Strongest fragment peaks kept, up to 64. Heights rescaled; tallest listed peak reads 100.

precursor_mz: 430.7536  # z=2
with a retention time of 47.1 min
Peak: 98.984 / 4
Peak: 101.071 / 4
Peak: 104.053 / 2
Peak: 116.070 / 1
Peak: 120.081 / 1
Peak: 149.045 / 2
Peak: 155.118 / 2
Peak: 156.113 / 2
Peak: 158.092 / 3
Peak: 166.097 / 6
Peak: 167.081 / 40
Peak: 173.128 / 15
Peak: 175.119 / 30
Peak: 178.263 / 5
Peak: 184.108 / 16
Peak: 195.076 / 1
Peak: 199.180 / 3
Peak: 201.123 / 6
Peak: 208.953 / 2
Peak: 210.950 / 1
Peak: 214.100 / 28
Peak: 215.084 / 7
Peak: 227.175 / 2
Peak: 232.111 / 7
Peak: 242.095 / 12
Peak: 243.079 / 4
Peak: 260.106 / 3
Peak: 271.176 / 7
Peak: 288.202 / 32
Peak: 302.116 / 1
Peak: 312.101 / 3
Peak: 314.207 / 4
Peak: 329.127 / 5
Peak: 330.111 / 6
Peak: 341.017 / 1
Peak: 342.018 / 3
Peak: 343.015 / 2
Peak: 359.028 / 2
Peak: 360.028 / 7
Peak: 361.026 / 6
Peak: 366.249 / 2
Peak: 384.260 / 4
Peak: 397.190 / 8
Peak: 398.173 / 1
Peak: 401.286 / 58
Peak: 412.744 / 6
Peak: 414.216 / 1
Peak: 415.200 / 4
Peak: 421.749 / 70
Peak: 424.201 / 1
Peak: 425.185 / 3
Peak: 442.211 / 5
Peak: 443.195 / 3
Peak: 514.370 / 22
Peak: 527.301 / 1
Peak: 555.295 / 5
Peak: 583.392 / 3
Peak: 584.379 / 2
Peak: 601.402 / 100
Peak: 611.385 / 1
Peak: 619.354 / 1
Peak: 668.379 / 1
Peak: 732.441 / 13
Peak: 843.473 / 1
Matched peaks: 175.12 [y1 +R], 288.20 [y2 +L], 401.29 [y3 +L], 514.37 [y4 +L], 601.40 [y5 +S], 732.44 [y6 +M], 260.11 [b2 +QM], 158.09 [y1-NH3], 271.18 [y2-NH3], 384.26 [y3-NH3], 583.39 [y5-H2O], 584.38 [y5-NH3], 242.10 [b2-H2O], 243.08 [b2-NH3], 329.13 [b3-H2O], 330.11 [b3-NH3], 442.21 [b4-H2O], 443.20 [b4-NH3], 555.30 [b5-H2O], 668.38 [b6-H2O], 101.07 [a1], 232.11 [a2], 421.75 [parent-H2O++], 173.13 [internal SL-CO], 199.18 [internal LL-CO], 201.12 [internal SL], 227.18 [internal LL], 314.21 [internal SLL], 104.05 [imm. M]
Proposed sequence: QMSLLLR (almost certain)
Calculated monoisotopic mass: 859.4950 Da | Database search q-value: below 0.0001 | Protein match: ATP synthase subunit alpha (ATP5F1A, A0A096MSU0) | Precursor neutral mass: 859.493 Da | Residues the ladder does not order: none

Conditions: Sample details: organism: Papio (baboon). Proteolysis: trypsin. Recorded with HCD fragmentation (instrument: Orbitrap Fusion Lumos).